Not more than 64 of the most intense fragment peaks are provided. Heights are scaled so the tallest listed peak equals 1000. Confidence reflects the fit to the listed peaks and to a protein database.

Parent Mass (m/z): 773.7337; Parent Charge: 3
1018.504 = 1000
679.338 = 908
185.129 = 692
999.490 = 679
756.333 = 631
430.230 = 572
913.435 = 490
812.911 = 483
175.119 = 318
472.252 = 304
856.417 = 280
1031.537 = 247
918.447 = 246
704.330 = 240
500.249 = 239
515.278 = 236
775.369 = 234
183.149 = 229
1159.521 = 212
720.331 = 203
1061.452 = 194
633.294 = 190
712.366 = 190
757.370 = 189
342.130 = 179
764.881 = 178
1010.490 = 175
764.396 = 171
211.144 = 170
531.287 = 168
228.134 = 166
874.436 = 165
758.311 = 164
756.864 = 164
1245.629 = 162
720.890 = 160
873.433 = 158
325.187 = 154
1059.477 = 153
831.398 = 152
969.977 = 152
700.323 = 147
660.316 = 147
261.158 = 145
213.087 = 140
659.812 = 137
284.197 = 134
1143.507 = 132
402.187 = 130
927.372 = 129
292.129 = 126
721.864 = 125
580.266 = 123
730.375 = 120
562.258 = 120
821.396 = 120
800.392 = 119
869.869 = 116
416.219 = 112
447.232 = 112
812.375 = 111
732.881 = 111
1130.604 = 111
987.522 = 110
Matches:
1) ALVPLNAQLSSSQHC[Carbamidomethyl]QLPAER	high, 99%
PTMs: carbamidomethylation on C15
Theoretical neutral mass: 2318.1801 Da
Intensity explained: 39%
Cleavages seen: 11 of 20
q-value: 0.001
Order not fixed by the main ion series: A1-L2, A7-Q8, S10-Q13, C15-L17, P18-E20
Fragment assignments:
m/z 175.12: y1
m/z 185.13: b2
m/z 284.20: b3
m/z 325.19: int. PLN
m/z 472.25: y4
m/z 679.34: y18^3+
m/z 700.32: y12^2+
m/z 712.37: y19^3+
m/z 756.86: y13^2+
m/z 757.37: y13^2+ 13C
m/z 812.38: y14-NH3^2+
m/z 856.42: y15^2+
m/z 873.43: y7
m/z 874.44: y7 13C
m/z 913.44: y16^2+
m/z 969.98: y17^2+
m/z 1010.49: y8
m/z 1018.50: y18^2+
Probably co-isolated: ATKDVIC[Carbamidomethyl]DLAGQVR, 2+, precursor 773.41. Ions: y8 918.45, y9 1031.54, y10 1130.60, y11 1245.63

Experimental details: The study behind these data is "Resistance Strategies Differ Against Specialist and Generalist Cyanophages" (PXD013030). Conditions of this sample: organism: Synechococcus; treatment: cyanophage infection. Cleaved with trypsin. Instrument = Q Exactive; fragmentation = HCD.